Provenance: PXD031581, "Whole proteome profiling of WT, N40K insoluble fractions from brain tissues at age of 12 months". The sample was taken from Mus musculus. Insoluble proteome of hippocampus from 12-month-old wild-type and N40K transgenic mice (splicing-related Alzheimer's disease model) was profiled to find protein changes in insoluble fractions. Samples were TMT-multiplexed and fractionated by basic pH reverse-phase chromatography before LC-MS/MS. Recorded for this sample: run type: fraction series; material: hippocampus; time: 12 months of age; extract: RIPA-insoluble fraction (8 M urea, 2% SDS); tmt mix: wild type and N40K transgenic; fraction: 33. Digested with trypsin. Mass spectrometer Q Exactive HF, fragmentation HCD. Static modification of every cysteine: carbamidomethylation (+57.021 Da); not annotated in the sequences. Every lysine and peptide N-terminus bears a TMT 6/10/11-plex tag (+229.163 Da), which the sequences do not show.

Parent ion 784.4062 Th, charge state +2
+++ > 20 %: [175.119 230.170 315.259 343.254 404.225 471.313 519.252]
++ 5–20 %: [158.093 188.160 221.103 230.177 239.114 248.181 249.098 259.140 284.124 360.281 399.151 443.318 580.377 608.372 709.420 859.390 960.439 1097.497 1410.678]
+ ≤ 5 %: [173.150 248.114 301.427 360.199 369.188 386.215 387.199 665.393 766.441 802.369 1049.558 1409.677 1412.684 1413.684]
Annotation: y1 +R = 175.119, y4 +GAT = 404.225, y5 +D = 519.252, y8 +PAD = 802.369, y9 +G = 859.390, y10 +T = 960.439, y11 +H = 1097.497, b1 +L = 343.254, b2 +Q = 471.313, b3 +H = 608.372, b4 +T = 709.420, b5 +G = 766.441, b8 +PAD = 1049.558, y1-NH3 = 158.093, y2-NH3 = 259.140, y4-H2O = 386.215, y4-NH3 = 387.199, a1 = 315.259, a2 = 443.318, a3 = 580.377, int. HT-H2O = 221.103, int. HT = 239.114, int. PAD = 284.124, int. PADD = 399.151, intact tag = 230.170
ID: LQHTGPADDGATR (firm, 99%)
PTMs: only the fixed ones; Formula: C62[13C]4H107N20[15N]O23; Calculated monoisotopic mass: 1566.7953 Da; Precursor error: +1.6 ppm; Residues whose order the peaks leave open: P6-D8, G10-T12